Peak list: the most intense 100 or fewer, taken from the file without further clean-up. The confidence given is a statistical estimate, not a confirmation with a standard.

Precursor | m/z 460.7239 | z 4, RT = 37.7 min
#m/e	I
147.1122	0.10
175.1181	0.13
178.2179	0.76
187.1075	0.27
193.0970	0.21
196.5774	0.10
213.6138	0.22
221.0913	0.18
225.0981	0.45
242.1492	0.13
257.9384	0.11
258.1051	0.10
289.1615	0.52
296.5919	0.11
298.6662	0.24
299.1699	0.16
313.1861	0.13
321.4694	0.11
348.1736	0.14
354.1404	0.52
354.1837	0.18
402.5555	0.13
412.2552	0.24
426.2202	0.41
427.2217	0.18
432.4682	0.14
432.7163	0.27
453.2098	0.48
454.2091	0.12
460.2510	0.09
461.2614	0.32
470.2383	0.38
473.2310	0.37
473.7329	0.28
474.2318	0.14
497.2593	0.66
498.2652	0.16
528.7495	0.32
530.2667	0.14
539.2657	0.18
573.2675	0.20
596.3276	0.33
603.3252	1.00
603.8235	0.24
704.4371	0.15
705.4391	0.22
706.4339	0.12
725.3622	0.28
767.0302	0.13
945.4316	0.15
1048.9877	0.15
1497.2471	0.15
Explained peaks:
- 175.12: y1
- 193.10: GY-CO internal
- 213.61: y4 2+
- 221.09: GY internal
- 225.10: b2
- 289.16: y3
- 298.67: y6 2+
- 299.17: y6 2+ M+1
- 348.17: b5 2+
- 354.14: b3
- 354.18: y7-H2O 2+
- 426.22: y4
- 427.22: y4 M+1
- 453.21: b4
- 454.21: b4 M+1
- 473.23: y9 2+
- 473.73: y9 2+ M+1
- 474.23: y9 2+ M+2
- 497.26: y5
- 498.27: y5 M+1
- 528.75: y10-H2O 2+
- 539.27: y14 3+
- 573.27: y11 2+
- 596.33: y6
- 725.36: y7
Sequence: SHEVK[GG]AEGYEVAHGGR, 99%
Mods: a diglycine remnant of ubiquitin on K5
Chemical formula: C77H118N26O27
Precursor mass error: +0.3 ppm
Backbone bonds with an ion: 11 of 15
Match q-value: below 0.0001
From protein: Serine/threonine-protein phosphatase 5 (PPP5C, P53041)
Protein positions: 426-441
Taxon: Homo sapiens
Measured neutral mass: 1838.866 Da

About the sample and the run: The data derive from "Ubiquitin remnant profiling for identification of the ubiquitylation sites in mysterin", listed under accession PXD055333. Sampled organism(s): Homo sapiens. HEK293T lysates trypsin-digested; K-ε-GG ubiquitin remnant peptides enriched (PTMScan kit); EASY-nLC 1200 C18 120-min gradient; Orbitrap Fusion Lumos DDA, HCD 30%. Conditions of this sample: strain: HEK293T; material: cells; genotype: mysterin RZ finger mutant (H4509A) overexpression; extract: K-ε-GG ubiquitin remnant peptide enrichment. Proteolysis: trypsin. For these measurements the instrument was Orbitrap Fusion Lumos and fragmentation was done by HCD.